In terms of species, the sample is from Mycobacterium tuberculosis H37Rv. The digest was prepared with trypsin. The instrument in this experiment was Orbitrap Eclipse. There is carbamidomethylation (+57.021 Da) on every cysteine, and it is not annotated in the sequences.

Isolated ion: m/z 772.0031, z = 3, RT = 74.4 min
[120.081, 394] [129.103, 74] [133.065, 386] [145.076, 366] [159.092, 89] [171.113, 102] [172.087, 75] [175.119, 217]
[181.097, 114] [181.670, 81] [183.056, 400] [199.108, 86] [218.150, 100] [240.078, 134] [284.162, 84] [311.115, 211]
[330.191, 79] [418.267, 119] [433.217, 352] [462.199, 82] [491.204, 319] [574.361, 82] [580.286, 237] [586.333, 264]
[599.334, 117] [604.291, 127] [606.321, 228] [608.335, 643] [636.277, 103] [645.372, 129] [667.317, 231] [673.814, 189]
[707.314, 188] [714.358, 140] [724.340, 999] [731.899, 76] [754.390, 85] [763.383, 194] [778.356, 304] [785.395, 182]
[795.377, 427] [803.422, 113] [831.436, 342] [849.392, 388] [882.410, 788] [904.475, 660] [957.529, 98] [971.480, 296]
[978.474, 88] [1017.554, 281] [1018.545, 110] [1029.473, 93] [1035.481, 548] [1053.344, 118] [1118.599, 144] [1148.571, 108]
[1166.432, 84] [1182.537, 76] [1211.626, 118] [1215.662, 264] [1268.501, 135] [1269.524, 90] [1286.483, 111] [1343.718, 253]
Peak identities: 175.119 is y1, 645.372 is y5, 831.436 is y7, 978.474 is y8, 1035.481 is y9, 1053.344 is b10, 1148.571 is y10, 1166.432 is b11
Top hit: DAGM(ox)EVCCGGILGM(ox)GETLQQR
ID confidence: 0.90
Other candidates: none
Mods: oxidation on M4 and oxidation on M14
Chemical formula: C90H152N28O35S4
Monoisotopic mass: 2312.9858 Da
Share of listed intensity explained: 12%
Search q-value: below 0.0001
Order taken from the database: D1-G10, G15-E16, T17-Q20
Probable co-eluting peptide: TGDSFWAAADQM(ox)AR, 2+, precursor 771.84. Ions: 636.277 is y5, 707.314 is y6, 778.356 is y7, 849.392 is y8, 1182.537 is y10